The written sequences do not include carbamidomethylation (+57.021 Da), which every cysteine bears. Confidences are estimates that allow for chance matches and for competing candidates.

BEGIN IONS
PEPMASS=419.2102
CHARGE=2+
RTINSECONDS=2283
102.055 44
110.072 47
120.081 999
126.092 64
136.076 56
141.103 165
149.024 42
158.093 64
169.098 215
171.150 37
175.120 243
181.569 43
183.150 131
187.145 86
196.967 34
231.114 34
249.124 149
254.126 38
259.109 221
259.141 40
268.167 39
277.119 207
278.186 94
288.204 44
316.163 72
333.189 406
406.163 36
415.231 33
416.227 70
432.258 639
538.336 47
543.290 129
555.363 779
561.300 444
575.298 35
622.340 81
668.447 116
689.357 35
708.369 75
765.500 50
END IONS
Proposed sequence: (+42.01)-SFEVGTR
Est. probability: 99%
Mods: acetylation on the N-terminus | Precursor mass error: +3.6 ppm | Share of listed intensity explained: 61% | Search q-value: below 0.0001 | Source protein: Myosin-2 (MYO2, P19524) | Taxon: Saccharomyces cerevisiae | Precursor neutral mass: 836.406 Da
Fragment assignments:
ion	m/z
a1	102.055
immonium F	120.081
y1-NH3	158.093
y1	175.120
a2	249.124
b2-H2O	259.109
y2-NH3	259.141
b2	277.119
y3-NH3	316.163
y3	333.189
b3	406.163
y4-NH3	415.231
y4	432.258
y5-H2O	543.290
y5	561.300
y6	708.369

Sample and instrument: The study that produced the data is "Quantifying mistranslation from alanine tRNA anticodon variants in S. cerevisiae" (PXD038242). Sample from Saccharomyces cerevisiae. The sample: material: cells; medium: medium lacking leucine and uracil. Proteins were cut into peptides with trypsin. Instrument used: Orbitrap Eclipse. Fragmentation used: HCD.